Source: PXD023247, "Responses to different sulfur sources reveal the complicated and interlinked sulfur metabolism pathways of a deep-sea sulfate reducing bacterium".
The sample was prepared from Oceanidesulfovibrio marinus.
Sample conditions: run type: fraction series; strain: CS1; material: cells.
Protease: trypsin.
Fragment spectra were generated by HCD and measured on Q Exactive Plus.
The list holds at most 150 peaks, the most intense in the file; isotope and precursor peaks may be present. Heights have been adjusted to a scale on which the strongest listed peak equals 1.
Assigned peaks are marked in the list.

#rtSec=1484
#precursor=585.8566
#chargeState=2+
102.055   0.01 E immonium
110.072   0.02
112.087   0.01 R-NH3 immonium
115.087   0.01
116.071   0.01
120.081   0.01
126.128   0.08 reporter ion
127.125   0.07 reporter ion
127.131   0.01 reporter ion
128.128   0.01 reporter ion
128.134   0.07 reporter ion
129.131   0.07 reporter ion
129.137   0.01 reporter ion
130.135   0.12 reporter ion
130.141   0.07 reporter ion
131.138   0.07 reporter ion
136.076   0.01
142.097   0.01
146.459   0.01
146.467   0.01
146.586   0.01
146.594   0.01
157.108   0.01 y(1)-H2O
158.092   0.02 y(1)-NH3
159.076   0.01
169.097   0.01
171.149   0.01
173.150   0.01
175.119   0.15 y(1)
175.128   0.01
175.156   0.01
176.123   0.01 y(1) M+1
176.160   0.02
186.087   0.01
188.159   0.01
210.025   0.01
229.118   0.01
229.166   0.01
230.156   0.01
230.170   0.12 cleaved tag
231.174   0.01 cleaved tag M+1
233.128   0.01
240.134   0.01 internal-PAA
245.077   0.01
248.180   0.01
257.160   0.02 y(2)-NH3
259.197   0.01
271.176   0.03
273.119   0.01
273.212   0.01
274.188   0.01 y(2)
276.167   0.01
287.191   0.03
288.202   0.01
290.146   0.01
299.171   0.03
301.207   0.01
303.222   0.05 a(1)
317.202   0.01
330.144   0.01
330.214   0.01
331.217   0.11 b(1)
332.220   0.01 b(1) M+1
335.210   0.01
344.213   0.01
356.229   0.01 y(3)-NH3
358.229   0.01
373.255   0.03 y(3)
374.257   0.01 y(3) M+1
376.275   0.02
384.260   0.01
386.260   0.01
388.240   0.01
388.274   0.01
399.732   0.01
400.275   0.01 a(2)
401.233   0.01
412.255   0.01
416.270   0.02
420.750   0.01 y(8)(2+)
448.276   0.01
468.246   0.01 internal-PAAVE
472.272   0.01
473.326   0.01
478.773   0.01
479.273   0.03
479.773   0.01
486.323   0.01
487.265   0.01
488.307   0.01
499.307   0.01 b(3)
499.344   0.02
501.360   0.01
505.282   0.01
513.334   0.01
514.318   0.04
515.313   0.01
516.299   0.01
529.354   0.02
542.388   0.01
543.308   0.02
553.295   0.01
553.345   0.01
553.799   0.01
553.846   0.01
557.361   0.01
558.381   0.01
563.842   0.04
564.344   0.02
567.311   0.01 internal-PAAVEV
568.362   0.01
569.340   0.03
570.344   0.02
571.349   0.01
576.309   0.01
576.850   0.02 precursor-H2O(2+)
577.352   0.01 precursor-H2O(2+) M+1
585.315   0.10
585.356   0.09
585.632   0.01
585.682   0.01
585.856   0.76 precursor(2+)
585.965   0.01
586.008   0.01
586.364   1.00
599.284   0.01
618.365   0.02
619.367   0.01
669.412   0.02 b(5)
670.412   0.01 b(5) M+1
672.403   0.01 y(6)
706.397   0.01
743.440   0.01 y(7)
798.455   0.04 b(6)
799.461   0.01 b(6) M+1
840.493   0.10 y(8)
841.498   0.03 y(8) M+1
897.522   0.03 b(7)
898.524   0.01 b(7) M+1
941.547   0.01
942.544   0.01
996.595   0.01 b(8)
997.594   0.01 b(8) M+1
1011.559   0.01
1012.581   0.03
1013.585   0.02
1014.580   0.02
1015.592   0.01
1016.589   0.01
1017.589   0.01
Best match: (tmt)-TPAAVEVVR [99%]
Mass error: +1.3 ppm; Cleavages seen: 7 of 8; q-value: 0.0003; Organism: Oceanidesulfovibrio marinus; Order taken from the database: A4-V5